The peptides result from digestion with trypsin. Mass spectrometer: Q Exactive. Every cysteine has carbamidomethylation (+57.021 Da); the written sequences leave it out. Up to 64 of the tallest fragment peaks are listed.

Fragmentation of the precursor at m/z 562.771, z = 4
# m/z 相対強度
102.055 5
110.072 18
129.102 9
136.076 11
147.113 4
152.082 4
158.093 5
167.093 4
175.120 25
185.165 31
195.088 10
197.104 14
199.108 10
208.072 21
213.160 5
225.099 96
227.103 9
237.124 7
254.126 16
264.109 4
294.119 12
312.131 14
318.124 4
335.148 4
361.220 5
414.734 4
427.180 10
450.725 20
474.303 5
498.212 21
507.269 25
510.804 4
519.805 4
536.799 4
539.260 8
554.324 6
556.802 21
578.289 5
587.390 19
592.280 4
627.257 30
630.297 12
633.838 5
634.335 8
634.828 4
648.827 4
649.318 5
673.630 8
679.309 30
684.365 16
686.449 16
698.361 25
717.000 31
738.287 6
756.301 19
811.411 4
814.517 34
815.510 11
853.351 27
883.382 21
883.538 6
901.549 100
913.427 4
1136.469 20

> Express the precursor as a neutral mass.
Using (m/z − 1.00728) × 4, the mass is 2247.055 Da.

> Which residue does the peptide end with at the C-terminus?
Arginine [R].

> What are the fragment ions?
102.055 is imm E, 136.076 is imm Y, 158.093 is y1-NH3, 175.120 is y1, 185.165 is a2, 213.160 is b2, 318.124 is y2-NH3, 335.148 is y2, 427.180 is y6²⁺, 498.212 is y3, 556.802 is b10²⁺, 627.257 is y4, 630.297 is PGGFRD internal, 633.838 is b12²⁺, 679.309 is y17³⁺, 698.361 is b13²⁺, 717.000 is y18³⁺, 738.287 is y5-H2O, 756.301 is y5, 811.411 is b15²⁺, 853.351 is y6, 883.382 is y15²⁺, 1136.469 is y9

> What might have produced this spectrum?
VLNRPGGFRDPGEPEEYCR [confident, 99%]